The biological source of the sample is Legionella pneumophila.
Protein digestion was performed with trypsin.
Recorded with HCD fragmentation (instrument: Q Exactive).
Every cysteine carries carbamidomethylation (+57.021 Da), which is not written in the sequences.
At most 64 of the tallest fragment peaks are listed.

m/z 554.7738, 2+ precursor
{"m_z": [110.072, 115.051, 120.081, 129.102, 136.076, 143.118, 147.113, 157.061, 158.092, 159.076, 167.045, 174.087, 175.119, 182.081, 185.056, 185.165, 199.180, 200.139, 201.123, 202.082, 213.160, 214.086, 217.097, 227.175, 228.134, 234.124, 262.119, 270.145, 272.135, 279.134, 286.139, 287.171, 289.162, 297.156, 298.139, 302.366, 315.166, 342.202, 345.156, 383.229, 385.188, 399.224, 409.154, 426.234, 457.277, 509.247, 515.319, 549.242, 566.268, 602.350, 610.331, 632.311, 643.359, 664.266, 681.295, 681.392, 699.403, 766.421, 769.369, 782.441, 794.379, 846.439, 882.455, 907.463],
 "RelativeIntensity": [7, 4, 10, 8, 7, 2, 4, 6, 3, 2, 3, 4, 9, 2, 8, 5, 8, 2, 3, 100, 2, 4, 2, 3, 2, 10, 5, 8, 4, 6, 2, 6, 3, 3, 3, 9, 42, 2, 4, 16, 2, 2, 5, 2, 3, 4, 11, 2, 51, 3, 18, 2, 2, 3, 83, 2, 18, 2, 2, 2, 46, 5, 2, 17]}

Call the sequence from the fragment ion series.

The neutral mass calculated from the precursor m/z 554.7738 and charge 2+ is 1107.533 Da.

y ions: C-terminus first, starting mass water plus a proton (19.018):
y1 175.119: +156.101 = R
y2 289.162: +114.043 = N
y4 509.247: +220.085 = a gap (could be G + Y, in either order)
y5 566.268: +57.021 = G
y6 681.295: +115.027 = D
y7 794.379: +113.084 = L/I
y8 907.463: +113.084 = L/I
Spacing between the final y ion and MH+: 201.08 = a gap (could be N + S, in either order)

b ladder from the N-terminus, baseline proton = 1.007:
b2 202.082: +201.075 = a gap (could be N + S, in either order)
b3 315.166: +113.084 = L/I

Partial sequence: [201.075 Da]LLDG[220.085 Da]NR. Mass does not tell L from I, so L stands for either.

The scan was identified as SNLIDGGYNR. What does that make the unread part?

201.075 = SN (calculated 201.075)
220.085 = GY (calculated 220.085)
The whole peptide comes to 1107.531 Da, against 1107.533 measured.

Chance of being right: 0.99
Fragment ions: 175.119 = y1, 289.162 = y2, 509.247 = y4, 566.268 = y5, 681.295 = y6, 794.379 = y7, 907.463 = y8, 202.082 = b2, 315.166 = b3, 158.092 = y1-NH3, 272.135 = y2-NH3, 549.242 = y5-NH3, 664.266 = y6-NH3, 185.056 = b2-NH3, 297.156 = b3-H2O, 298.139 = b3-NH3, 174.087 = a2, 287.171 = a3, 115.051 = int. GG, 199.180 = int. LI-CO, 200.139 = int. NL-CO, 227.175 = int. LI, 228.134 = int. NL, 286.139 = int. IDG, 342.202 = int. LID, 399.224 = int. LIDG, 136.076 = imm. Y